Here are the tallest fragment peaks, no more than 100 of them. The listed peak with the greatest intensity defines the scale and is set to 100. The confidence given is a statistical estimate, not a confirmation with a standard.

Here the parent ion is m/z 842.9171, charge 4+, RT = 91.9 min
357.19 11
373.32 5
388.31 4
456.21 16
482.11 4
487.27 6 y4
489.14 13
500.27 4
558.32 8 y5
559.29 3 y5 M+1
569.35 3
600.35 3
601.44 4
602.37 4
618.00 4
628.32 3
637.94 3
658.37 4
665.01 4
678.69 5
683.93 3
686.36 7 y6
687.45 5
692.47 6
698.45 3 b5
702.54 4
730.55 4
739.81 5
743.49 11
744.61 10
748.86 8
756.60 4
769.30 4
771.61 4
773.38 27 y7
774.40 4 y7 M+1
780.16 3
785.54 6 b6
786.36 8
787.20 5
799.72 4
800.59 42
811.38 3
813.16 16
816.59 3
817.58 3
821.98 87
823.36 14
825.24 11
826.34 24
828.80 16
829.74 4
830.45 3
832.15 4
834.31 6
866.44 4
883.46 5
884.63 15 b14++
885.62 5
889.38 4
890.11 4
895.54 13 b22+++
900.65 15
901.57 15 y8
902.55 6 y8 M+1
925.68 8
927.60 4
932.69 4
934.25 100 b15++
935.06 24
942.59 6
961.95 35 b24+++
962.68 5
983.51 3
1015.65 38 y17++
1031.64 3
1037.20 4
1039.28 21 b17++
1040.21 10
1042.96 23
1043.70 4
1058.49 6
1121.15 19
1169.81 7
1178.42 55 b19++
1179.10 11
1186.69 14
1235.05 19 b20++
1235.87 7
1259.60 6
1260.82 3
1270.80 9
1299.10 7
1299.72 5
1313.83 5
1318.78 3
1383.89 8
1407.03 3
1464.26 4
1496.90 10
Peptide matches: {"[+43.0058]-RLQEQSLQSEPHQYVPLYDIQSQADQPK": "75%", "something unlisted": "25%"}

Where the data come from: The analysed material came from Bacillus subtilis subsp. subtilis str. 168. Conditions of this sample: strain: 168 trp+; material: cells; extract: Lys-C digest; method: LTQ Orbitrap Elite, CID. Method used for fragmentation: CID. Fragment tolerance: 0.5 m/z.